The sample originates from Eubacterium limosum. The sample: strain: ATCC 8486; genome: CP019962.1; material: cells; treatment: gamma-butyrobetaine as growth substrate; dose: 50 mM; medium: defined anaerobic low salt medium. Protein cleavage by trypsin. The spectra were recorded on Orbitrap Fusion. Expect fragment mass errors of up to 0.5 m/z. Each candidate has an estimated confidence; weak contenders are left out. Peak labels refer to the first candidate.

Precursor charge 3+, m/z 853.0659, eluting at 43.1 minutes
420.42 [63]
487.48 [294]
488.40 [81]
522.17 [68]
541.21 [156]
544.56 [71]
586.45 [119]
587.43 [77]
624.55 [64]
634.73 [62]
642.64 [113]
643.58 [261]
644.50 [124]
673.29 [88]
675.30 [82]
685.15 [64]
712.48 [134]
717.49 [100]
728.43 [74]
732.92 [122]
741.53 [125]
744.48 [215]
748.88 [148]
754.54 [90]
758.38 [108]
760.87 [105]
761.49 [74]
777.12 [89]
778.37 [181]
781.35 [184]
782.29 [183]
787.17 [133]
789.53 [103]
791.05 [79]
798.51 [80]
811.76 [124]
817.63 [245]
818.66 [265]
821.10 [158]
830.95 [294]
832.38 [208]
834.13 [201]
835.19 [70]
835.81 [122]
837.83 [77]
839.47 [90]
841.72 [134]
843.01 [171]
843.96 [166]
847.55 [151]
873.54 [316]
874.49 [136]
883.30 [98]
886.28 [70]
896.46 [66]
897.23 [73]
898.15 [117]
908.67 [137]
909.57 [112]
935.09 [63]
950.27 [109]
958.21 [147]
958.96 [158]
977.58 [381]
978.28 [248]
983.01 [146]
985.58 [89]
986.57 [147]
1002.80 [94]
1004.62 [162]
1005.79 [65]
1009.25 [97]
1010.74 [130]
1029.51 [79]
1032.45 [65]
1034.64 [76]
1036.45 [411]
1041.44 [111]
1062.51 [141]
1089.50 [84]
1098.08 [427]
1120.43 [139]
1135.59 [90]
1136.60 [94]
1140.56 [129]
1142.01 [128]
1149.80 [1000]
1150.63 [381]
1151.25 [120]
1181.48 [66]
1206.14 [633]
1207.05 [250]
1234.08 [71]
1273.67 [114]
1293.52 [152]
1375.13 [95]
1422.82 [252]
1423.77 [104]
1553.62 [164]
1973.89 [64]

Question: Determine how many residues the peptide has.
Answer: Peptide length = 23 residues.

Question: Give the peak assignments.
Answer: 487.48 is y(4), 586.45 is y(5), 643.58 is y(6), 744.48 is y(7), 873.54 is y(8), 1004.62 is y(9), 1135.59 is y(10), 958.96 is y(16)++, 1009.25 is y(17)++, 541.21 is b(6), 789.53 is b(8), 1293.52 is b(12), 1422.82 is b(13), 1553.62 is b(14), 843.01 is b(15)++, 958.21 is b(17)++, 1149.80 is b(21)++, 1206.14 is b(22)++, 886.28 is b(9)-H2O, 834.13 is b(15)-H2O++, 977.58 is b(18)-H2O++, 1140.56 is b(21)-H2O++, 761.49 is a(8), 986.57 is b(18)++ or y(9)-H2O, 488.40 is y(4) iso1, 644.50 is y(6) iso1, 874.49 is y(8) iso1, 1005.79 is y(9) iso1, 1423.77 is b(13) iso1

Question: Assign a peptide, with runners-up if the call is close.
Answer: {"GPDDGVTFDEFIEMMETGVNIIK": 0.99}